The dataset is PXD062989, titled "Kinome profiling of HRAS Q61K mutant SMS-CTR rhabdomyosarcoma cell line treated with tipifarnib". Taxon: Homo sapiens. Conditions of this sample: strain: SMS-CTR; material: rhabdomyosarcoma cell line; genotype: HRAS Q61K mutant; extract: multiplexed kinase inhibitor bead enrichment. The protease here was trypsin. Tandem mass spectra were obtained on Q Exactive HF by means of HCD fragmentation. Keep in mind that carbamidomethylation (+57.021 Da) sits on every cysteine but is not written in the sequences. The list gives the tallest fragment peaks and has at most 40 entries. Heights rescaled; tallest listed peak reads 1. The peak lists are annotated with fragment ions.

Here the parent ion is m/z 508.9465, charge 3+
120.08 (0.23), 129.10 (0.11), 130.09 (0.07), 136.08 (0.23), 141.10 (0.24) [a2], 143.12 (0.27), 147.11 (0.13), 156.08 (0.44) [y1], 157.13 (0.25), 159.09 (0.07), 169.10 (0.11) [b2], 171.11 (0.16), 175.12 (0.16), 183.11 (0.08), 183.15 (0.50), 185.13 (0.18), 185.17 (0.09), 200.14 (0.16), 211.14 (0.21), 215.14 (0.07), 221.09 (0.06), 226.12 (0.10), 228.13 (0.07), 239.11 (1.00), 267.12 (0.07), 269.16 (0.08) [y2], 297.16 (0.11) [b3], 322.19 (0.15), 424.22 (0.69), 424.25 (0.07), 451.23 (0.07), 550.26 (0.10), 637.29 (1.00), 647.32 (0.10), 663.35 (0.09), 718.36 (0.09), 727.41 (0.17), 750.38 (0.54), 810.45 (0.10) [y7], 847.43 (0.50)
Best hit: APQAPLHSVVQQLH (70%) or something unlisted (30%)
Precursor neutral mass: 1523.818 Da